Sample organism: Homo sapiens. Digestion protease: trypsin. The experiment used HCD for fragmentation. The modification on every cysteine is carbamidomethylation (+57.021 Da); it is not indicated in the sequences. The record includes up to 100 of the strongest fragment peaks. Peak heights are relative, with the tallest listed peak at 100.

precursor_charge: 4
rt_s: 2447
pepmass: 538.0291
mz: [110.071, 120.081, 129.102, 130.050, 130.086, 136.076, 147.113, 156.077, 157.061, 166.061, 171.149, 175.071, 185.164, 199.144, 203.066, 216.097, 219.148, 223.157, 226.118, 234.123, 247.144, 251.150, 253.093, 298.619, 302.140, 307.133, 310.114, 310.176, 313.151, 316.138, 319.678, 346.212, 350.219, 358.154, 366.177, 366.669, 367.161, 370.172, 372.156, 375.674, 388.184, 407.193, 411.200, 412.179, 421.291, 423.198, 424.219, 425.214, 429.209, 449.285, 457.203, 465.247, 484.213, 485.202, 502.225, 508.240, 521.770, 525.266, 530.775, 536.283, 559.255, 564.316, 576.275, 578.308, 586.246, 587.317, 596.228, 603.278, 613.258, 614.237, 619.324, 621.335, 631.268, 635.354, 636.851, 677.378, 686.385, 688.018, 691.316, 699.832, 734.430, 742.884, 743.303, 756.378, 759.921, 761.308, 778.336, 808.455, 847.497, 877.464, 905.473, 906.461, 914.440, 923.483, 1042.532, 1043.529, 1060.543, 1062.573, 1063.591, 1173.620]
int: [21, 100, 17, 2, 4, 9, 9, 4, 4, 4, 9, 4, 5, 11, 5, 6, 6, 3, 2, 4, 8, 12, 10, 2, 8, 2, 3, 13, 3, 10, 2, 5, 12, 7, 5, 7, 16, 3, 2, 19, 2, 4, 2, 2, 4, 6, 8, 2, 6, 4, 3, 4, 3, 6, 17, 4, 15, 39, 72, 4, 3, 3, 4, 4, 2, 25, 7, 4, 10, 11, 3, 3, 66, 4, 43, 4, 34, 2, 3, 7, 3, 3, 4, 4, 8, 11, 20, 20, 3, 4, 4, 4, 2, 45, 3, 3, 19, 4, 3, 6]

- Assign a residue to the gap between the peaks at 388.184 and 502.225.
  The two peaks differ by 114.041; this matches asparagine (N), residue mass 114.043.

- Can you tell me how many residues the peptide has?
  Number of residues: 19.

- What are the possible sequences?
  SDKGNEFVVIHN[Deamidated]GIITNYK
ID confidence: 99%

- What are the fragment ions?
  110.07 (imm H); 120.08 (imm F); 129.10 (y1-18); 130.09 (y1-17); 136.08 (imm Y); 147.11 (y1); 171.15 (internal VV-28); 175.07 (a2); 199.14 (internal VV); 203.07 (b2); 216.10 (internal TN); 219.15 (internal FV-28); 223.16 (internal IH-28); 247.14 (internal FV); 251.15 (internal IH); 253.09 (internal HN[Deamidated]); 307.13 (b6-18^2); 310.11 (internal HN[Deamidated]G); 310.18 (y2); 313.15 (b3-18); 316.14 (b6^2); 319.68 (y5^2); 346.21 (internal FVV); 350.22 (internal VIH); 366.18 (internal IHN[Deamidated]); 370.17 (b4-18); 388.18 (b4); 407.19 (y3-17); 423.20 (internal IHN[Deamidated]G); 424.22 (y3); 429.21 (internal KGNE); 449.29 (internal VVIH); 465.25 (internal VIHN[Deamidated]); 484.21 (b5-18); 485.20 (b5-17); 502.23 (b5); 508.24 (y4-17); 521.77 (y9-18^2); 525.27 (y4); 530.78 (y9^2); 578.31 (y10-18^2); 587.32 (y10^2); 613.26 (b6-18); 614.24 (b6-17); 631.27 (b6); 636.85 (y11^2); 677.38 (y12-18^2); 686.39 (y12^2); 688.02 (y18^3); 691.32 (b13-17^2); 699.83 (b13^2); 756.38 (b14^2); 759.92 (y13^2); 761.31 (b7-17); 778.34 (b7); 808.46 (y7); 905.47 (y8-18); 906.46 (y8-17); 923.48 (y8); 1042.53 (y9-18); 1043.53 (y9-18+i); 1060.54 (y9); 1173.62 (y10)

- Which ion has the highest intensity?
  m/z 120.081 is due to imm F, that is, the immonium ion of phenylalanine.